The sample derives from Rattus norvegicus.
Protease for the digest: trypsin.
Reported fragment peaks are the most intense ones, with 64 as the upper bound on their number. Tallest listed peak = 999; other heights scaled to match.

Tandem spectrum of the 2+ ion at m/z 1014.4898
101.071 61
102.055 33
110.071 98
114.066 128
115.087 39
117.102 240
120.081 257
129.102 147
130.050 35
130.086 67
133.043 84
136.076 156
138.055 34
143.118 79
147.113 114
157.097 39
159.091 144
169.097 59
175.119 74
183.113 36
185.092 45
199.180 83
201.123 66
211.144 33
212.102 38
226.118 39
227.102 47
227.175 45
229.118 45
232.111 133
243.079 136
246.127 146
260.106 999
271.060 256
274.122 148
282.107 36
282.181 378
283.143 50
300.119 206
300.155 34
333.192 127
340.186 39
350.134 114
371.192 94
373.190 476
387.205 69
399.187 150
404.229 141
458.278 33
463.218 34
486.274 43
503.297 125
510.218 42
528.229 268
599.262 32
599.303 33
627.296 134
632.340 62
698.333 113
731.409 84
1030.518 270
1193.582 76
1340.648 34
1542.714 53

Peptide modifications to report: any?
Yes, namely carbamidomethylation on C2.

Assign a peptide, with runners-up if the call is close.
VC[Carbamidomethyl]LISDFYPSDVEVAWK, confident, 99%

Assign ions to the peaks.
147.113 y1
333.192 y2
404.229 y3
503.297 y4
632.340 y5
731.409 y6
1030.518 y9
1193.582 y10
1340.648 y11
1542.714 y13
260.106 b2
373.190 b3
486.274 b4
129.102 y1-H2O
130.086 y1-NH3
387.205 y3-NH3
232.111 a2
458.278 a4
157.097 internal PS-CO
183.113 internal IS-H2O
185.092 internal PS
199.180 internal LI-CO
201.123 internal IS
227.175 internal LI
229.118 internal VE
246.127 internal C[Carbamidomethyl]L-CO
274.122 internal C[Carbamidomethyl]L
282.107 internal PSD-H2O
300.119 internal PSD
300.155 internal EVA
350.134 internal SDF
399.187 internal PSDV
463.218 internal ISDF
528.229 internal PSDVE
627.296 internal PSDVEV
102.055 imm(E)
120.081 imm(F)
133.043 imm(C(cam))
136.076 imm(Y)
159.091 imm(W)